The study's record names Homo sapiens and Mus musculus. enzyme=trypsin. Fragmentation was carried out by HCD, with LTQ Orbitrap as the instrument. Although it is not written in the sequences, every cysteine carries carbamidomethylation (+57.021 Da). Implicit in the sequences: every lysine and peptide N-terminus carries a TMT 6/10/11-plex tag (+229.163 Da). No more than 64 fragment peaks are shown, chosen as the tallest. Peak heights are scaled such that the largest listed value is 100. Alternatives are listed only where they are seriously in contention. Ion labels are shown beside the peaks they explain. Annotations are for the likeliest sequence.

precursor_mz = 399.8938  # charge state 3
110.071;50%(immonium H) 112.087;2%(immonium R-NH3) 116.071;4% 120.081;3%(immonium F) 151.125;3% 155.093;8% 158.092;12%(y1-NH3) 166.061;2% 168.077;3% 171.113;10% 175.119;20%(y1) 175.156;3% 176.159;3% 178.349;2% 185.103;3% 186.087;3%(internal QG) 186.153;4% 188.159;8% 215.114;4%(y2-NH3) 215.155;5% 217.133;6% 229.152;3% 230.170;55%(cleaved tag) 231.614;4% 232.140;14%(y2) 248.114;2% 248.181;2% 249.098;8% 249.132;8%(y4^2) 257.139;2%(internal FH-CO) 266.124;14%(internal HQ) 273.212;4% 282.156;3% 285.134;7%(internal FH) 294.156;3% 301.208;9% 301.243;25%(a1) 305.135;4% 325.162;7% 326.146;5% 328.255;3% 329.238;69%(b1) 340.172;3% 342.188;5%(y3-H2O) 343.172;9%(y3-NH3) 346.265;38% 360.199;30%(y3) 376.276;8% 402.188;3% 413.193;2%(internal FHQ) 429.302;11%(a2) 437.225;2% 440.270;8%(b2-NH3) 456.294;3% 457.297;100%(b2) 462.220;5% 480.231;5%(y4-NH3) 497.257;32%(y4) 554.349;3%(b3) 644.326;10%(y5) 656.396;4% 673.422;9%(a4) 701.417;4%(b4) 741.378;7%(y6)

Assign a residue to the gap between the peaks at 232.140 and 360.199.
Difference 128.059, in line with glutamine (Q) (residue mass 128.059).

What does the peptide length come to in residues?
The peptide has 8 residues.

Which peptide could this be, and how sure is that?
  VQPFHQGR	0.99

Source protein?
Actin-like protein 8 (ACTL8, Q9H568, Homo sapiens), residues 157 to 164.

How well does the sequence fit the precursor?
Theoretical m/z = 399.8945, thus error = -1.8 ppm.